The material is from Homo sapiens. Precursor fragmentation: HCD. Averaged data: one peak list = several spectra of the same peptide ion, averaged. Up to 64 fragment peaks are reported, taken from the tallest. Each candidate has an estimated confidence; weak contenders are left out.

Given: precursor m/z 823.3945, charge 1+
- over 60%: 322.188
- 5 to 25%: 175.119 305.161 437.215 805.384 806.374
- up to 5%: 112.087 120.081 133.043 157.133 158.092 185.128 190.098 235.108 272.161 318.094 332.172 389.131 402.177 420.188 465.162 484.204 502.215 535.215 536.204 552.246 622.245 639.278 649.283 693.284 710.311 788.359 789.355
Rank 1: LASDDFR
Reliability: 99%
Mods: none
Share of listed intensity explained: 90%
Backbone bonds with an ion: 6 of 6
Fragment annotation:
112.087: imm(R-NH3)
120.081: imm(F)
157.133: a2
175.119: y1
185.128: b2
272.161: b3
318.094: int. SDD
322.188: y2
389.131: int. ASDD
437.215: y3
465.162: int. SDDF
484.204: b5-H2O
502.215: b5
535.215: y4-NH3
552.246: y4
622.245: y5-NH3
639.278: y5
649.283: b6
693.284: y6-NH3
710.311: y6
805.384: precursor-H2O
806.374: precursor-NH3